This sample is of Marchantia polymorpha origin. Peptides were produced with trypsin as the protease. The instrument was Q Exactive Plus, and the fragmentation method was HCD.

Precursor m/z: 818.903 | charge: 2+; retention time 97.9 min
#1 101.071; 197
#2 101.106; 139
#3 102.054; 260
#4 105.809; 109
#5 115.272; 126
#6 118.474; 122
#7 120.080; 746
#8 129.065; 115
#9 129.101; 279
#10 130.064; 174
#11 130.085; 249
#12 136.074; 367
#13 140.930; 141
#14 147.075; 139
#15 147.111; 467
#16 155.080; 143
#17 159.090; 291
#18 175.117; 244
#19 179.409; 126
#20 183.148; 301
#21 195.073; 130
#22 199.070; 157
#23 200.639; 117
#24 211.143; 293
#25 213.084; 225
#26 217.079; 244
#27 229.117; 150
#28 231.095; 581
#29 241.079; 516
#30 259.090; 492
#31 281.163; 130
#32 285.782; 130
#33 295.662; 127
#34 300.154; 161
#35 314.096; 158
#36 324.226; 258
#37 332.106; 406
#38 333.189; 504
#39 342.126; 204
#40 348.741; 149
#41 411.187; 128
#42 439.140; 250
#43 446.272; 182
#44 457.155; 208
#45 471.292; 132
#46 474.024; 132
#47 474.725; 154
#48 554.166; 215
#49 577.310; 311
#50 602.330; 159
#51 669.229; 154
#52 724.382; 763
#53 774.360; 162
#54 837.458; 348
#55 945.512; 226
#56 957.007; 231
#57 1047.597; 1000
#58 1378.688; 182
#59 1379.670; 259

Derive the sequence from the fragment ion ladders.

The precursor at m/z 818.903, charge 2+, has a neutral mass of 1635.791 Da.

y ions: C-terminus first, starting mass water plus a proton (19.018):
y1 147.111: +128.093 = K
y2 333.189: +186.078 = W
y3 446.272: +113.083 = L/I
y4 577.310: +131.038 = M
y5 724.382: +147.072 = F
y6 837.458: +113.076 = L/I
y8 1047.597: +210.139 = a gap that may be L/I + P (this step gives no order)
y(n) 1378.688: +331.091 = a gap of unknown composition
Final y -> MH+: 258.11 = a gap of unknown composition

Partial sequence: [gap 258.11][gap 331.091][gap 210.139]LFMLWK. L = Leu or Ile.

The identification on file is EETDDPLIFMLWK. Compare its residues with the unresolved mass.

258.11 Da is EE, whose residues add up to 258.085.
331.091 Da is TDD, whose residues add up to 331.102.
210.139 Da is PL, whose residues add up to 210.137.
Whole peptide: calculated 1635.785 Da, measured 1635.791.

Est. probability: 99%
Annotation: 147.111: y1+ | 333.189: y2+ | 446.272: y3+ | 577.310: y4+ | 724.382: y5+ | 837.458: y6+ | 1047.597: y8+ | 1378.688: y11+ | 259.090: b2+ | 129.101: y1-H2O+ | 130.085: y1-NH3+ | 241.079: b2-H2O+ | 342.126: b3-H2O+ | 457.155: b4-H2O+ | 669.229: b6-H2O+ | 102.054: a1+ | 231.095: a2+ | 183.148: internal PL-CO | 199.070: internal TD-H2O | 211.143: internal PL | 213.084: internal DP | 217.079: internal TD | 314.096: internal TDD-H2O | 324.226: internal PLI | 332.106: internal TDD | 471.292: internal PLIF | 602.330: internal PLIFM | 101.106: immonium K | 120.080: immonium F | 159.090: immonium W